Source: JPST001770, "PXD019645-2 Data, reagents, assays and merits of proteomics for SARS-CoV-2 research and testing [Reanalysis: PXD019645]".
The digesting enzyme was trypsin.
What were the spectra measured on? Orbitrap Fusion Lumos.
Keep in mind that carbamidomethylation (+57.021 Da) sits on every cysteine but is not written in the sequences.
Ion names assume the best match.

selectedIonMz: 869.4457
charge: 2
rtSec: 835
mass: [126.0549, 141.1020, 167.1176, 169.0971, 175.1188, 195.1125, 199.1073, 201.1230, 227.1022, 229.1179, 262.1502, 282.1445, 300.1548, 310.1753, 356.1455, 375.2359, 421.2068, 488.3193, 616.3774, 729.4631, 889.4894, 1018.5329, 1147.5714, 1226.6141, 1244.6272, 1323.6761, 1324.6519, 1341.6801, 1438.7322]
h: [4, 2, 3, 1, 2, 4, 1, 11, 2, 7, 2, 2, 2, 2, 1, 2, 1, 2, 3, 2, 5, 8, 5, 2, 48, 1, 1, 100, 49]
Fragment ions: 175.1188 is y1 +R; 262.1502 is y2 +S; 375.2359 is y3 +L; 488.3193 is y4 +L; 616.3774 is y5 +Q; 729.4631 is y6 +L; 889.4894 is y7 +C; 1018.5329 is y8 +E; 1147.5714 is y9 +E; 1244.6272 is y10 +P; 1341.6801 is y11 +P; 1438.7322 is y12 +P; 229.1179 is b2 +DI; 300.1548 is b3 +A; 1226.6141 is y10-H2O; 1323.6761 is y11-H2O; 1324.6519 is y11-NH3; 282.1445 is b3-H2O; 201.1230 is a2; 141.1020 is int. AP-CO; 167.1176 is int. PP-CO; 169.0971 is int. AP; 195.1125 is int. PP; 199.1073 is int. PE-CO; 227.1022 is int. PE; 356.1455 is int. PEE; 421.2068 is int. PPPE
First choice: DIAPPPEECLQLLSR (confidence 99%)
Theoretical neutral mass: 1736.8767 Da | Mass error: +0.1 ppm | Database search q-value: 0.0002 | Residues the ladder does not order: D1-I2